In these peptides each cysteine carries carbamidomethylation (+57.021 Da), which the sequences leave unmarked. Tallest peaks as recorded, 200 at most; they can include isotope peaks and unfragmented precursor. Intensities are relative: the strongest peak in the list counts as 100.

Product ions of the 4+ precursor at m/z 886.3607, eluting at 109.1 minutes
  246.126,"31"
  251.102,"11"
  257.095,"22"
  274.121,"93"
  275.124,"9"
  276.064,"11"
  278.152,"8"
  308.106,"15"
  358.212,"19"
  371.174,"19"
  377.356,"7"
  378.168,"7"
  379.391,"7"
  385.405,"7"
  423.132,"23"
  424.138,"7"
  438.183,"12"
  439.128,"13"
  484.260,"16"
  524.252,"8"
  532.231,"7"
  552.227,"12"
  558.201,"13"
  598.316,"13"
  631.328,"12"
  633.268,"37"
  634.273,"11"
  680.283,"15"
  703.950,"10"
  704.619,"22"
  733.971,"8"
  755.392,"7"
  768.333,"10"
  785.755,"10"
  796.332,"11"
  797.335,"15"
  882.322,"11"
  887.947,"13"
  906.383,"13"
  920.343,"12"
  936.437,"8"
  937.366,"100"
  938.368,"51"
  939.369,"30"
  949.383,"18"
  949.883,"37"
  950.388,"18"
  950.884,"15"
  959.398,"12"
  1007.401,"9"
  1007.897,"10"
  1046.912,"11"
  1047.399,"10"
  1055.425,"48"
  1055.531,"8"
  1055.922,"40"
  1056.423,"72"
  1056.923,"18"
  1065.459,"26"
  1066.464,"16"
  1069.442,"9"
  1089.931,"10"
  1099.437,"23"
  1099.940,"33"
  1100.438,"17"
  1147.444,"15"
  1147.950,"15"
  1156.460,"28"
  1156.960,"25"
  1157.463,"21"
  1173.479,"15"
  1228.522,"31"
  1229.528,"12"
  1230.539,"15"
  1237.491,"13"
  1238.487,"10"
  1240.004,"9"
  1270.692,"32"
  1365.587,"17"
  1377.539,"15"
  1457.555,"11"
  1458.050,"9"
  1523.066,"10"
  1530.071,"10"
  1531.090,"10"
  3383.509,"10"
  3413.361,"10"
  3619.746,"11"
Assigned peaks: y8 = 937.37 | b2 = 274.12 | y17^2+ iso2 = 1056.42 | y8 iso1 = 938.37 | y17^2+ = 1055.43 | y17^2+ iso1 = 1055.92 | internal-PIFCD = 633.27 | y15^2+ iso1 = 949.88 | a2 = 246.13 | y10 = 1228.52 | y8 iso2 = 939.37 | y9 = 1065.46 | internal-FCD = 423.13 | internal-PIF = 358.21 | b3 = 371.17 | y15^2+ = 949.38 | y17^2+ iso3 = 1056.92 | y15^2+ iso2 = 950.39 | y11 = 1365.59 | y9 iso1 = 1066.46 | b4 = 484.26 | y6 = 680.28 | internal-FC = 308.11 | y15^2+ iso3 = 950.88 | y19-NH3^2+ = 1147.44 | y10 iso2 = 1230.54 | y19-NH3^2+ iso1 = 1147.95 | y20^2+ = 1237.49 | internal-CDY = 439.13 | b7 = 906.38 | y3 = 438.18 | y10 iso1 = 1229.53 | y4 = 552.23 | y8-NH3 = 920.34 | b5 = 631.33 | y17-NH3^2+ = 1046.91 | internal-PIFCD iso1 = 634.27 | internal-CD = 276.06 | internal-PIFCDY = 796.33 | y18-H2O^2+ = 1089.93 | y24^2+ = 1530.07 | y17^3+ = 703.95 | b8 = 1069.44 | b2 iso1 = 275.12 | y2 = 278.15 | internal-FCD iso1 = 424.14
Best match: LCPIFCDYYNSPDGCEWHYKPCGANCMK
ID confidence: 99%
Formula: C153H216N40O46S6 | Theoretical neutral mass: 3541.4117 Da | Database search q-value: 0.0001

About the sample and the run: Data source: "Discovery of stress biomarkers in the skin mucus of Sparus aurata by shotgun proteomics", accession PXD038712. The sample was obtained from Sparus aurata. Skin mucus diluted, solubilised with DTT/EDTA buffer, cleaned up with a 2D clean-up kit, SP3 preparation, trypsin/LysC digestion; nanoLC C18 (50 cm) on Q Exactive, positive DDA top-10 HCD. Recorded for this sample: material: skin mucus; treatment: hypoxia. The digest was prepared with trypsin. Data acquired on Q Exactive.